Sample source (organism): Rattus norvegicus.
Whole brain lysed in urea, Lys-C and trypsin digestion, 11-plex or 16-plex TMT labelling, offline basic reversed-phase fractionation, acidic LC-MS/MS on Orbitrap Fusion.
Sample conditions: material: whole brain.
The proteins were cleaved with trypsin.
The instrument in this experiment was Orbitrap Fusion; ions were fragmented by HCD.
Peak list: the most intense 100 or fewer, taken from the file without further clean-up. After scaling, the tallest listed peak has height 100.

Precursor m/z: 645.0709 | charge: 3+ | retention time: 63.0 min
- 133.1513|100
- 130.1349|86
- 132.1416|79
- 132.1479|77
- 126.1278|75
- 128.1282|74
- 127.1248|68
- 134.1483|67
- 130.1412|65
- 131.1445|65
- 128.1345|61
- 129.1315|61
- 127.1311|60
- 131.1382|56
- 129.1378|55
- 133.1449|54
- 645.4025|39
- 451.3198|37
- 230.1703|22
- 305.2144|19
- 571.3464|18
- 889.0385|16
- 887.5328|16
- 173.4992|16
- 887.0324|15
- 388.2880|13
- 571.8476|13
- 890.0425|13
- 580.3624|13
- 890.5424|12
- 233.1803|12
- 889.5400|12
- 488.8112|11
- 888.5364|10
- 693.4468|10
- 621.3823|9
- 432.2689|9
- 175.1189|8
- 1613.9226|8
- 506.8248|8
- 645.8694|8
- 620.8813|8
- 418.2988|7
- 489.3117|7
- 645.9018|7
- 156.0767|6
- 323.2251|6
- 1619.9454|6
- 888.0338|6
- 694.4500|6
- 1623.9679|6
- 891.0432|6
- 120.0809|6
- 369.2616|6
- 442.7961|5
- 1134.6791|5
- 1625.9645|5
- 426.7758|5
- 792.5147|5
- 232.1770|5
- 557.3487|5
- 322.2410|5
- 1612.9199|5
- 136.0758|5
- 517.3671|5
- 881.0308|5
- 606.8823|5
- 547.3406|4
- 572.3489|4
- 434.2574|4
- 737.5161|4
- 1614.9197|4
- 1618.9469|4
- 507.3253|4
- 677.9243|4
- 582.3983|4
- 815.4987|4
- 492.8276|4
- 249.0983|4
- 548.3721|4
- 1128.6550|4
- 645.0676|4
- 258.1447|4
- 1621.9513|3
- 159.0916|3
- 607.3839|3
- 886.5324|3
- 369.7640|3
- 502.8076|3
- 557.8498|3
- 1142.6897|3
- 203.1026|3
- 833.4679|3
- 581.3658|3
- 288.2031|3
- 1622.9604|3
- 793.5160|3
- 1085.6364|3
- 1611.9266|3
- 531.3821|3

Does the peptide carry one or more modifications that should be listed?
Yes, it is modified: a TMTpro tag on the N-terminus, a TMTpro tag on K1 and a TMTpro tag on K8.

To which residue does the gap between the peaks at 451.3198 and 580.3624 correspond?
Gap 129.0426: glutamate (E), residue mass 129.0426.

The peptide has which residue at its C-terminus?
The residue is lysine (K).

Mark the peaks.
ion	m/z
imm(F)	120.0809
reporter	126.1278
reporter	127.1248
reporter	127.1311
reporter	128.1282
reporter	128.1345
reporter	129.1315
reporter	129.1378
reporter	130.1349
reporter	130.1412
reporter	131.1382
reporter	131.1445
reporter	132.1416
reporter	132.1479
reporter	133.1449
reporter	133.1513
reporter	134.1483
whole tag	305.2144
b1++	369.2616
b1++ M+1	369.7640
b2++	442.7961
y1+	451.3198
b3++	506.8248
b3++ M+1	507.3253
b4++	571.3464
b4++ M+1	571.8476
b4++ M+2	572.3489
y2+	580.3624
y2+ M+1	581.3658
b5++	620.8813
b5++ M+1	621.3823
precursor+++	645.0676
y3+	693.4468
y3+ M+1	694.4500
b1+	737.5161
y4+	792.5147
y4+ M+1	793.5160

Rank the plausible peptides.
[TMTpro]-K[TMTpro]FQEVLEK[TMTpro]
Confidence: 99%

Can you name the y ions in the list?
y1, y2, y3 and y4.

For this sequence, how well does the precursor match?
Using the theoretical m/z of 645.0695, one obtains an error of +2.2 ppm.